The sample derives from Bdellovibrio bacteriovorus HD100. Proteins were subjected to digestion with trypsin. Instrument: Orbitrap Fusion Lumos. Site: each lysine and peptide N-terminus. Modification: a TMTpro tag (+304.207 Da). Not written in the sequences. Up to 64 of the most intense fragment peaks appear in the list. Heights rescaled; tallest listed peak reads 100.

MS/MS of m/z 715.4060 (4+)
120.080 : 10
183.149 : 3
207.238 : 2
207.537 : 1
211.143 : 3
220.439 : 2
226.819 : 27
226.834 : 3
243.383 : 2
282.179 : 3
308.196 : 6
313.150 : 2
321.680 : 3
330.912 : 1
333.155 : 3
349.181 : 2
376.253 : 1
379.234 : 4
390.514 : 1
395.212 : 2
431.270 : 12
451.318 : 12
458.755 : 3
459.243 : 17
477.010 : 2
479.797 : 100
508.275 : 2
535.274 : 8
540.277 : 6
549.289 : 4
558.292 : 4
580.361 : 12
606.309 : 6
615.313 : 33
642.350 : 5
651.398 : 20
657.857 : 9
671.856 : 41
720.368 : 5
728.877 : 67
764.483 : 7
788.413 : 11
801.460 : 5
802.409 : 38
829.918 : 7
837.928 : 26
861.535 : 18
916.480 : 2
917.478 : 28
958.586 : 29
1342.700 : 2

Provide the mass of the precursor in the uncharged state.
Evaluating 4 × (m/z − 1.00728) gives 2857.595 Da.

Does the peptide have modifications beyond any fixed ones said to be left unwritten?
No modifications to list.

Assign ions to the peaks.
120.080 [imm F]; 183.149 [internal LP-CO]; 211.143 [internal LP]; 282.179 [internal PLA]; 308.196 [internal LPP]; 313.150 [internal PTN]; 321.680 [b3++]; 333.155 [internal NFA]; 376.253 [b1]; 379.234 [internal PPLA]; 395.212 [b4++]; 431.270 [y5++]; 451.318 [y1]; 459.243 [b5++]; 479.797 [y6++]; 508.275 [internal PPLAE]; 540.277 [internal PTNIN]; 549.289 [b7-H2O++]; 558.292 [b7++]; 580.361 [y2]; 606.309 [b8-H2O++]; 615.313 [b8++]; 642.350 [b3]; 651.398 [y3]; 671.856 [b9++]; 720.368 [b10-NH3++]; 728.877 [b10++]; 764.483 [y4]; 802.409 [b11++]; 837.928 [b12++]; 861.535 [y5]; 917.478 [b5]; 958.586 [y6]; 1342.700 [b9]

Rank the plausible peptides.
AEHFQPTNINFALLPPLAEK
Match confidence: confident